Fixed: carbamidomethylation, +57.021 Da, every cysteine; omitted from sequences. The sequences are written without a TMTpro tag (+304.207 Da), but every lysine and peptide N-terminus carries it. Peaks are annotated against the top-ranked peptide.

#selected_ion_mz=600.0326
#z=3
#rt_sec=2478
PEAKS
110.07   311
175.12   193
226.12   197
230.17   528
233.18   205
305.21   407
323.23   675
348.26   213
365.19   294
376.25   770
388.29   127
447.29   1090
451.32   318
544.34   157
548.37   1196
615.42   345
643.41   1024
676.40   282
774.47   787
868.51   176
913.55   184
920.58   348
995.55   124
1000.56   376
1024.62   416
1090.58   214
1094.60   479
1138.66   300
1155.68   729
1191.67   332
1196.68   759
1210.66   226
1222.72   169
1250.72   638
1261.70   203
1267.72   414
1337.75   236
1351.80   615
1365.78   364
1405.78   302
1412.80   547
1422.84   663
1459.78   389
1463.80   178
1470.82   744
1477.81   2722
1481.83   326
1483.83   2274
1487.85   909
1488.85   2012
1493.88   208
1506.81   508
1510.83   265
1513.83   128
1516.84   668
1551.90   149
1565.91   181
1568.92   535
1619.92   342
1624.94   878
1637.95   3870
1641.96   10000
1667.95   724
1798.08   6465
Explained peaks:
305.21: tag ion
348.26: a1
376.25: b1
447.29: b2
451.32: y1
544.34: b3
548.37: y2
615.42: a4
643.41: b4
676.40: y9(2+)
774.47: y4
913.55: y5-NH3
1024.62: b7
1138.66: y7-NH3
1155.68: y7
1222.72: a9
1250.72: b9
1351.80: y9
1422.84: y10
1798.08: p
Candidate sequences:
* AAPVPQRPEPK | 99%
Modified residues: only the fixed ones | Formula: C69[13C]14H138N18[15N]4O21 | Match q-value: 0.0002 | Neutral mass: 1797.076 Da | Residues the ladder does not order: P5-R7, P8-E9

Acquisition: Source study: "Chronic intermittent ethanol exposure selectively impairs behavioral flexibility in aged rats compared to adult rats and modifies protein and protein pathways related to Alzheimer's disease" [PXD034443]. The specimen is from Rattus norvegicus. Sample details: material: hippocampus; time: young adult (8 weeks old at start); tmt mix: ethanol gavage and water gavage rats; fraction: 5. Cleaved with trypsin. Note that the instrument was Q Exactive HF.